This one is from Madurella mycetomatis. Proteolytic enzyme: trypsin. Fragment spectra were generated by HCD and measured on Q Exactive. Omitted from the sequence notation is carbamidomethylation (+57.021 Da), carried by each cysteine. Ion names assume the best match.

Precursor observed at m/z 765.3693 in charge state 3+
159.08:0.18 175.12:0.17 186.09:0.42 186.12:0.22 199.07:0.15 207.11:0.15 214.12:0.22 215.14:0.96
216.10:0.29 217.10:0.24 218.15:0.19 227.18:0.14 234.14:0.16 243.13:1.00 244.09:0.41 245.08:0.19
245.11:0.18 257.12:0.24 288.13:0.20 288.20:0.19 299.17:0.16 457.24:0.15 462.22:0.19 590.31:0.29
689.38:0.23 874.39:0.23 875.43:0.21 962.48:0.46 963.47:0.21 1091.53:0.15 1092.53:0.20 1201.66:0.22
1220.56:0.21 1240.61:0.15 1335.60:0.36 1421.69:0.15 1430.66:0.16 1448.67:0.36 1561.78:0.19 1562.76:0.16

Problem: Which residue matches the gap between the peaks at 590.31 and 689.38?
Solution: Subtraction gives 99.07, which matches the residue mass of valine (V) (99.07).

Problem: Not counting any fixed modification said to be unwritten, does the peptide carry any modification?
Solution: None.

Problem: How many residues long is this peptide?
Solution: Number of residues: 21.

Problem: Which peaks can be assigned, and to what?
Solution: 243.13 is b2 | 215.14 is a2 | 962.48 is y9 | 186.09 is GQ internal | 1448.67 is y13 | 1335.60 is y12 | 216.10 is SAG internal | 590.31 is y5 | 257.12 is AGQ internal | 689.38 is y6 | 1220.56 is y11 | 462.22 is y4 | 1561.78 is y14 | 218.15 is y2 | 245.08 is DE internal | 159.08 is SA internal | 299.17 is GQL internal | 1430.66 is y13-H2O | 1091.53 is y10 | 227.18 is LL internal

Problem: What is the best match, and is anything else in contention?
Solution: LEFSAGQLLDEESGEVKDEAK (confident)

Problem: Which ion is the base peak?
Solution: The signal at m/z 243.13 is annotated b2: the first 2 residues (LE), charge 1+.